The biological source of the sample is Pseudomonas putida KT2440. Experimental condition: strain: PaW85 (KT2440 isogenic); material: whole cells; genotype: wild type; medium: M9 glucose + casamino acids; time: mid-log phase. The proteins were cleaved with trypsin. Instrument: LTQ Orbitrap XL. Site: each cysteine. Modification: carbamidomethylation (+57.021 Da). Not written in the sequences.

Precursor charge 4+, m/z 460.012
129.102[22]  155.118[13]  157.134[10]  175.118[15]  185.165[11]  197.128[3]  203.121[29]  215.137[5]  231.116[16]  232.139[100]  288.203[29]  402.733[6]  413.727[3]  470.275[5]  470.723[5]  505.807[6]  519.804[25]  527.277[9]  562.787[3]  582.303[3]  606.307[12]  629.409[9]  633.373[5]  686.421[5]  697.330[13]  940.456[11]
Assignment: VKTLALSAIDKDYMLR, probability 0.99
Modified residues: none
Theoretical neutral mass: 1836.0179 Da
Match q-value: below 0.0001
From protein: Carbamoyl phosphate synthase large chain (carB, Q88DU6)
Protein positions: 476-491
Residues the ladder does not order: V1-L6, D10-K11, Y13-M14
Peak assignments:
288.20: y2
175.12: y1
697.33: y5
606.31: y10^2+
940.46: y7
527.28: y8^2+
470.72: y7^2+
582.30: y4
562.79: y9^2+